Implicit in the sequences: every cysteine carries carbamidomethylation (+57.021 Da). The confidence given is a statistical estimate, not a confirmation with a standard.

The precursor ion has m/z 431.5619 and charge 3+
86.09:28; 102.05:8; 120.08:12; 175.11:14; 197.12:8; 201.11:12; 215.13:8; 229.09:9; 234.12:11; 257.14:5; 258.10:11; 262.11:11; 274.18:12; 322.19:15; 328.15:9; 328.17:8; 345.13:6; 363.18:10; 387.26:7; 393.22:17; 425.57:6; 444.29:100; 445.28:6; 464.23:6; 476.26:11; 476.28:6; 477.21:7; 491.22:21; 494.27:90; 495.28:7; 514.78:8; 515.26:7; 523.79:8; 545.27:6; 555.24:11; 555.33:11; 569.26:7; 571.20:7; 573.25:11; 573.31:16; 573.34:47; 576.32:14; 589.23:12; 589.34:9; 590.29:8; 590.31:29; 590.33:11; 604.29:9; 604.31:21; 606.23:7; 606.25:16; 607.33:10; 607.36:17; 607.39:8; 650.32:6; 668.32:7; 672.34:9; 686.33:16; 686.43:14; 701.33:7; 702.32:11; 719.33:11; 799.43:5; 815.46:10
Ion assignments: 494.27 y4, 393.22 y3, 607.36 y5, 686.33 b6, 322.19 y2, 555.24 b5-H2O, 590.33 y5-NH3, 573.25 b5, 476.26 y4-H2O, 589.34 y5-H2O, 523.79 y9-H2O++, 197.12 y3++, 668.32 b6-H2O, 425.57 p-H2O+++, 799.43 b7
Call: VEQESLLTAFR (secure)
Mods: none
Precursor error: -10.3 ppm
Matched intensity: 27%
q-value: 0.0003
Protein match: Ataxin-10 (ATXN10, Q9UBB4)
Taxon: Homo sapiens
Stretches of unproven order: V1-S5, F10-R11

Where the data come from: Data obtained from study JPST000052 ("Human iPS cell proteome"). Taxon: Homo sapiens. Proteome profiling of a human induced pluripotent stem cell line by one-shot nano LC-MS/MS using meter-scale monolithic silica capillary columns. The study assesses the depth and speed of single-run proteome analysis rather than comparing biological conditions. Recorded for this sample: strain: 201B7 (induced pluripotent stem cell line); material: cells. For digestion, trypsin was used. For these measurements the instrument was TripleTOF 5600.